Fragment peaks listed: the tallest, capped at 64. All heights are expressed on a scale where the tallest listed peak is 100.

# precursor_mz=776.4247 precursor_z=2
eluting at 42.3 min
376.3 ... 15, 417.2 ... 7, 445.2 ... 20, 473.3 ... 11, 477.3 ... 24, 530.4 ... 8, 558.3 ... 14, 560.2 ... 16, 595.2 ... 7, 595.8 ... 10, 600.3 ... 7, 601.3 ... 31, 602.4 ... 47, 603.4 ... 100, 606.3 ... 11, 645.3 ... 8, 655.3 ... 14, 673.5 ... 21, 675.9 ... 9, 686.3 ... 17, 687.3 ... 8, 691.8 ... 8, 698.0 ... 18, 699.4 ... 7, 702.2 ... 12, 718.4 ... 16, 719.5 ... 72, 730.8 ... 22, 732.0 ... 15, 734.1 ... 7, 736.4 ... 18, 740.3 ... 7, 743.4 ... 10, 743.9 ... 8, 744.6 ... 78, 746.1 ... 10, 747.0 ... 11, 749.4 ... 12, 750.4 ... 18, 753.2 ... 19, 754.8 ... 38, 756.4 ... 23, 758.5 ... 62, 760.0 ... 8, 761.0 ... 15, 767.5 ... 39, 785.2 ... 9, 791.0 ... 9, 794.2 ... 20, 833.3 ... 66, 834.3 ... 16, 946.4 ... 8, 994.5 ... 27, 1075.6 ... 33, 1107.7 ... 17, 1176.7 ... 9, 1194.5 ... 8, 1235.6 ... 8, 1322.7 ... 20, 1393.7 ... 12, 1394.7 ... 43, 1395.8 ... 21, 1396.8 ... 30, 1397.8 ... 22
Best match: [+229.1629]-SQLC[+57.0215]DLETK[+229.1629] - confident
Formula: C60[13C]8H116N14[15N]2O22S; Precursor mass error: -2.0 ppm; Cleavages seen: 8 of 8; From protein: DNA (cytosine-5)-methyltransferase 1 (Dnmt1, P13864); Location: 59-67; Order taken from the database: none
Marked peaks:
376.3 ... 15 <y1>, 417.2 ... 7 <a2>, 445.2 ... 20 <b2>, 473.3 ... 11 <unassigned>, 477.3 ... 24 <y2>, 530.4 ... 8 <a3>, 558.3 ... 14 <b3>, 560.2 ... 16 <unassigned>, 595.2 ... 7 <unassigned>, 595.8 ... 10 <unassigned>, 600.3 ... 7 <unassigned>, 601.3 ... 31 <unassigned>, 602.4 ... 47 <unassigned>, 603.4 ... 100 <unassigned>, 606.3 ... 11 <y3>, 645.3 ... 8 <unassigned>, 655.3 ... 14 <unassigned>, 673.5 ... 21 <unassigned>, 675.9 ... 9 <unassigned>, 686.3 ... 17 <unassigned>, 687.3 ... 8 <unassigned>, 691.8 ... 8 <unassigned>, 698.0 ... 18 <unassigned>, 699.4 ... 7 <unassigned>, 702.2 ... 12 <unassigned>, 718.4 ... 16 <b4>, 719.5 ... 72 <y4>, 730.8 ... 22 <unassigned>, 732.0 ... 15 <unassigned>, 734.1 ... 7 <unassigned>, 736.4 ... 18 <unassigned>, 740.3 ... 7 <unassigned>, 743.4 ... 10 <unassigned>, 743.9 ... 8 <unassigned>, 744.6 ... 78 <unassigned>, 746.1 ... 10 <unassigned>, 747.0 ... 11 <unassigned>, 749.4 ... 12 <unassigned>, 750.4 ... 18 <unassigned>, 753.2 ... 19 <unassigned>, 754.8 ... 38 <unassigned>, 756.4 ... 23 <unassigned>, 758.5 ... 62 <unassigned>, 760.0 ... 8 <unassigned>, 761.0 ... 15 <unassigned>, 767.5 ... 39 <precursor-H2O²⁺>, 785.2 ... 9 <unassigned>, 791.0 ... 9 <unassigned>, 794.2 ... 20 <unassigned>, 833.3 ... 66 <b5>, 834.3 ... 16 <b5 M+1>, 946.4 ... 8 <b6>, 994.5 ... 27 <y6>, 1075.6 ... 33 <b7>, 1107.7 ... 17 <y7>, 1176.7 ... 9 <b8>, 1194.5 ... 8 <unassigned>, 1235.6 ... 8 <y8>, 1322.7 ... 20 <unassigned>, 1393.7 ... 12 <unassigned>, 1394.7 ... 43 <unassigned>, 1395.8 ... 21 <unassigned>, 1396.8 ... 30 <unassigned>, 1397.8 ... 22 <unassigned>

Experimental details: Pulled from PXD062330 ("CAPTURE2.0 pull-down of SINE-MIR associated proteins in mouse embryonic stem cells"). The biological source of the sample is Mus musculus. Experimental condition: strain: embryonic stem cells; material: cells; extract: CAPTURE2.0 biotin pull-down (biotinylated dCas9 with MIR-targeting sgRNAs). The sample was digested using trypsin. The spectra come from Orbitrap Eclipse, and fragmentation was by CID. Fragments were measured at unit resolution, so match them within 0.5 m/z.